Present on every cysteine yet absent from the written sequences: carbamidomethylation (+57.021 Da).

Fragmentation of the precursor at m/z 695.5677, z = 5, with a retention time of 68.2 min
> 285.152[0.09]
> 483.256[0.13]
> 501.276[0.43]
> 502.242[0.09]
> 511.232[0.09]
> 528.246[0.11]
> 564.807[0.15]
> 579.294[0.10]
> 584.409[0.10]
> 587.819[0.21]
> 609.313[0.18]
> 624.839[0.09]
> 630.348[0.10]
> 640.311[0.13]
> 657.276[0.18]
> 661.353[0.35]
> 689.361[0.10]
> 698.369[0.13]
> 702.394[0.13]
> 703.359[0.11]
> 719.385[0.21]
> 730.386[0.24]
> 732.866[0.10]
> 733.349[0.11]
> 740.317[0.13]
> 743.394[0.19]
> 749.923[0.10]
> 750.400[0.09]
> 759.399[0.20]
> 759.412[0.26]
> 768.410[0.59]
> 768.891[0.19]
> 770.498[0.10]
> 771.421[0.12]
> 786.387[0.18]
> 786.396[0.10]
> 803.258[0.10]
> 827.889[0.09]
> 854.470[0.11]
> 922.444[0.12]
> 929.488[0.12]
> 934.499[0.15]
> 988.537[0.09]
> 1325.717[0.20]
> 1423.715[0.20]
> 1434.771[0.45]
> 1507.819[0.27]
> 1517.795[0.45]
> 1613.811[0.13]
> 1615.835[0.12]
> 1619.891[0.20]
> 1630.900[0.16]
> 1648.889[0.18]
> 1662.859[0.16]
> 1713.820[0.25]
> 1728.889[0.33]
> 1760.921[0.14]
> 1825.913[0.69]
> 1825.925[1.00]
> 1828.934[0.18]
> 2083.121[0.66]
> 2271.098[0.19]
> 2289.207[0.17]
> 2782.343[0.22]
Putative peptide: LKADNFVEKEFITIPNEVGDQMNAWVLKPK
Confidence: fairly high, 90%
Modified residues: none
Theoretical neutral mass: 3472.8065 Da
Share of listed intensity explained: 37%
Backbone bonds with an ion: 11 of 29
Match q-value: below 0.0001
Species: Chryseobacterium nematophagum
Stretches of unproven order: L1-F6, V7-E10, N16-E17, V18-A24, V26-K28, P29-K30
Peak assignments:
> 285.152[0.09] n/a
> 483.256[0.13] n/a
> 501.276[0.43] n/a
> 502.242[0.09] n/a
> 511.232[0.09] n/a
> 528.246[0.11] n/a
> 564.807[0.15] n/a
> 579.294[0.10] b(10)-NH3 2+
> 584.409[0.10] y(5)
> 587.819[0.21] b(10) 2+
> 609.313[0.18] y(16) 3+
> 624.839[0.09] n/a
> 630.348[0.10] n/a
> 640.311[0.13] n/a
> 657.276[0.18] n/a
> 661.353[0.35] b(11) 2+
> 689.361[0.10] b(6)
> 698.369[0.13] n/a
> 702.394[0.13] n/a
> 703.359[0.11] n/a
> 719.385[0.21] n/a
> 730.386[0.24] n/a
> 732.866[0.10] n/a
> 733.349[0.11] n/a
> 740.317[0.13] n/a
> 743.394[0.19] y(13) 2+
> 749.923[0.10] n/a
> 750.400[0.09] n/a
> 759.399[0.20] b(13)-H2O 2+
> 759.412[0.26] n/a
> 768.410[0.59] b(13) 2+
> 768.891[0.19] n/a
> 770.498[0.10] y(6)
> 771.421[0.12] n/a
> 786.387[0.18] n/a
> 786.396[0.10] n/a
> 803.258[0.10] n/a
> 827.889[0.09] n/a
> 854.470[0.11] n/a
> 922.444[0.12] n/a
> 929.488[0.12] n/a
> 934.499[0.15] n/a
> 988.537[0.09] n/a
> 1325.717[0.20] n/a
> 1423.715[0.20] n/a
> 1434.771[0.45] b(12)
> 1507.819[0.27] n/a
> 1517.795[0.45] b(13)-H2O
> 1613.811[0.13] n/a
> 1615.835[0.12] b(28) 2+
> 1619.891[0.20] n/a
> 1630.900[0.16] b(14)-H2O
> 1648.889[0.18] b(14)
> 1662.859[0.16] n/a
> 1713.820[0.25] n/a
> 1728.889[0.33] y(15)
> 1760.921[0.14] n/a
> 1825.913[0.69] n/a
> 1825.925[1.00] y(16)
> 1828.934[0.18] n/a
> 2083.121[0.66] n/a
> 2271.098[0.19] n/a
> 2289.207[0.17] n/a
> 2782.343[0.22] n/a

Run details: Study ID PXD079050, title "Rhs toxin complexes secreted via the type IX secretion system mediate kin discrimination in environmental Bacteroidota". Sample: Chryseobacterium nematophagum. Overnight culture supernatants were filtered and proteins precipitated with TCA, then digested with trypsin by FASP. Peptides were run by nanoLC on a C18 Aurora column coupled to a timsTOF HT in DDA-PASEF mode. The sample: material: culture supernatant (secreted proteins); time: overnight culture; extract: TCA precipitation. The protease used was trypsin. The data come from timsTOF HT.